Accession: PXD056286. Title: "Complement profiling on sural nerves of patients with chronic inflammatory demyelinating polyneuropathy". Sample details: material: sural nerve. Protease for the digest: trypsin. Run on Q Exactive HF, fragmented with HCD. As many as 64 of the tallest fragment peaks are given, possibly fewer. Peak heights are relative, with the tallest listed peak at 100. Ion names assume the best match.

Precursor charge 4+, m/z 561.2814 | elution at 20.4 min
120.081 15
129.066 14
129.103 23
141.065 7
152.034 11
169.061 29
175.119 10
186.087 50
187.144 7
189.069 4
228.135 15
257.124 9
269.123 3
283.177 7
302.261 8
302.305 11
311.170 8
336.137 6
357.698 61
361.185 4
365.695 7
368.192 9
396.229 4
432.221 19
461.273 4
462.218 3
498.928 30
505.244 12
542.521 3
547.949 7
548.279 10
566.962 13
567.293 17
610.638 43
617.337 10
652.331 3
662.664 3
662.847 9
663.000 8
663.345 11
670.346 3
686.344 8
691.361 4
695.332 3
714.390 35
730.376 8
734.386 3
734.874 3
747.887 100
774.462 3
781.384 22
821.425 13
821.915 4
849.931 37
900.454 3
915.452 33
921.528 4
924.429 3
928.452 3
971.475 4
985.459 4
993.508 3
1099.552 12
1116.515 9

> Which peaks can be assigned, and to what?
175.119 = y_1 +R, 361.185 = y_3 +GE, 432.221 = y_4 +A, 617.337 = y_6 +GK, 714.390 = y_7 +P, 357.698 = y_7 2+, 900.454 = y_9 +GE, 1099.552 = y_12 +GAA, 662.847 = y_14 2+ +PK, 691.361 = y_15 2+ +G, 747.887 = y_16 2+ +P[+15.9949], 498.928 = y_16 3+, 821.425 = y_17 2+ +F, 547.949 = y_17 3+, 849.931 = y_18 2+ +G, 566.962 = y_18 3+, 915.452 = y_19 2+ +M, 610.638 = y_19 3+, 993.508 = y_21 2+ +GV, 662.664 = y_21 3+, 686.344 = y_22 3+ +A, 186.087 = b_2 +GQ, 257.124 = b_3 +A, 169.061 = b_2-NH3, 129.066 = internal-AG, 189.069 = internal-MG, 228.135 = internal-AGV, 283.177 = internal-GPK, 336.137 = internal-MGF, 120.081 = imm. F, 548.279 = y_17 3+ iso1, 567.293 = y_18 3+ iso1, 663.345 = y_14 2+ iso1

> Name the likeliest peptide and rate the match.
* GQAGVMGFP[+15.9949]GPKGAAGEPGKAGER (0.98)

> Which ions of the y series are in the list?
y1, y3, y4, y6, y7, y9, y12, y14, y15, y16, y17, y18, y19, y21 and y22.

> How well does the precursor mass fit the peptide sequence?
Calculated m/z 561.2813 implies an error of +0.2 ppm.

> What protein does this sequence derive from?
Collagen alpha-1(I) chain (COL1A1, P02452), residues 575 to 598.